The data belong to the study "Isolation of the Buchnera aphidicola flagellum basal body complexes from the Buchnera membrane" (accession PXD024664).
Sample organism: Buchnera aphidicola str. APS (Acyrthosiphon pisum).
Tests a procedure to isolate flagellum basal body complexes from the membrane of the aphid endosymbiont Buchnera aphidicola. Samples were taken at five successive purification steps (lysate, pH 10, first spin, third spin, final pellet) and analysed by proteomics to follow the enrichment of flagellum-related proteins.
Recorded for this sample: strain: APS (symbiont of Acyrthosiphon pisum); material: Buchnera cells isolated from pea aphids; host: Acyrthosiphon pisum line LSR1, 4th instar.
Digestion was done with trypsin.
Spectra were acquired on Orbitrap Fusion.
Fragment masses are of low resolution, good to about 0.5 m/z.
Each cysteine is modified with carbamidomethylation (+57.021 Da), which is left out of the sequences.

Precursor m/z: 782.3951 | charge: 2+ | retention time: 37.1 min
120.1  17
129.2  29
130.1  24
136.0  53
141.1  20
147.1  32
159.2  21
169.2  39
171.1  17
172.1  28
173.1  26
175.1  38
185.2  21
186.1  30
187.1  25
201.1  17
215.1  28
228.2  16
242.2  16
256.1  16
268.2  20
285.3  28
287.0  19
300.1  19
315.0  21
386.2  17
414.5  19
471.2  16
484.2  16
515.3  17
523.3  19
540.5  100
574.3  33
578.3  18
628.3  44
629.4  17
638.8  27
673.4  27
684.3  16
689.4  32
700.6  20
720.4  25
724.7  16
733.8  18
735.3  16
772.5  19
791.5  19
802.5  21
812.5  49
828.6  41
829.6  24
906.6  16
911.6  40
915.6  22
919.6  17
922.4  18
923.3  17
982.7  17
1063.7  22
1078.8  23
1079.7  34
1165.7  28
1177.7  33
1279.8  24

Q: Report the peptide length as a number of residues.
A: 14 residues long.

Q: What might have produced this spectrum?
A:
- NGINSYLLDGDNIR 0.99

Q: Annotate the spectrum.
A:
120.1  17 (none)
129.2  29 (none)
130.1  24 (none)
136.0  53 (imm(Y))
141.1  20 (none)
147.1  32 (none)
159.2  21 (none)
169.2  39 (none)
171.1  17 (none)
172.1  28 (b(2))
173.1  26 (none)
175.1  38 (y(1))
185.2  21 (none)
186.1  30 (none)
187.1  25 (none)
201.1  17 (none)
215.1  28 (none)
228.2  16 (none)
242.2  16 (none)
256.1  16 (none)
268.2  20 (b(3)-NH3)
285.3  28 (b(3))
287.0  19 (none)
300.1  19 (none)
315.0  21 (none)
386.2  17 (none)
414.5  19 (none)
471.2  16 (none)
484.2  16 (none)
515.3  17 (none)
523.3  19 (none)
540.5  100 (none)
574.3  33 (y(5))
578.3  18 (none)
628.3  44 (none)
629.4  17 (none)
638.8  27 (none)
673.4  27 (none)
684.3  16 (none)
689.4  32 (y(6))
700.6  20 (none)
720.4  25 (none)
724.7  16 (none)
733.8  18 (none)
735.3  16 (none)
772.5  19 (none)
791.5  19 (none)
802.5  21 (y(7))
812.5  49 (none)
828.6  41 (none)
829.6  24 (none)
906.6  16 (none)
911.6  40 (none)
915.6  22 (y(8))
919.6  17 (none)
922.4  18 (none)
923.3  17 (none)
982.7  17 (none)
1063.7  22 (none)
1078.8  23 (y(9))
1079.7  34 (none)
1165.7  28 (y(10))
1177.7  33 (none)
1279.8  24 (y(11))